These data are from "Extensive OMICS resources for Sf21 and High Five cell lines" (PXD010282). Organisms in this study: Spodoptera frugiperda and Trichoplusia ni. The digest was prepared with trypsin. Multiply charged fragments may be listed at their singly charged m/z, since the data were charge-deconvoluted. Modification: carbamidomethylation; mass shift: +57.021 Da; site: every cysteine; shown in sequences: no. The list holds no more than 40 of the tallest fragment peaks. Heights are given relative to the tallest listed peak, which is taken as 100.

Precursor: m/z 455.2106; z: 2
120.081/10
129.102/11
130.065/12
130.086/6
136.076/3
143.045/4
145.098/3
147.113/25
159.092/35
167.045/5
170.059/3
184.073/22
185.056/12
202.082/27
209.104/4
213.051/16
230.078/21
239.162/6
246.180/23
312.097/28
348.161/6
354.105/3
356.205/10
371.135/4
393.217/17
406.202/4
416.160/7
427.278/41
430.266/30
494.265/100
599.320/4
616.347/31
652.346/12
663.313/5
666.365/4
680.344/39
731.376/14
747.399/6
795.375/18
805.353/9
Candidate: NDWTM[+15.9949]VK
Estimated probability: 99%
Modified residues: oxidation on M5 | Precursor mass error: +0.5 ppm | Explained intensity: 67% | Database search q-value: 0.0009 | Source protein: NADH dehydrogenase [ubiquinone] 1 alpha subcomplex subunit 11 (LOC113502313, A0A7E5WG09) | Position in protein: 151-157 | Neutral mass: 908.407 Da | Stretches of unproven order: none
Peak identities: 129.102 (y1-H2O) | 130.086 (y1-NH3) | 147.113 (y1) | 159.092 (W immonium) | 202.082 (a2) | 213.051 (b2-NH3) | 230.078 (b2) | 246.180 (y2) | 348.161 (int. TM[+15.9949]V) | 393.217 (y3) | 416.160 (b3) | 430.266 (y4-CH4SO) | 494.265 (y4) | 616.347 (y5-CH4SO) | 663.313 (y5-NH3) | 680.344 (y5) | 731.376 (y6-CH4SO) | 795.375 (y6)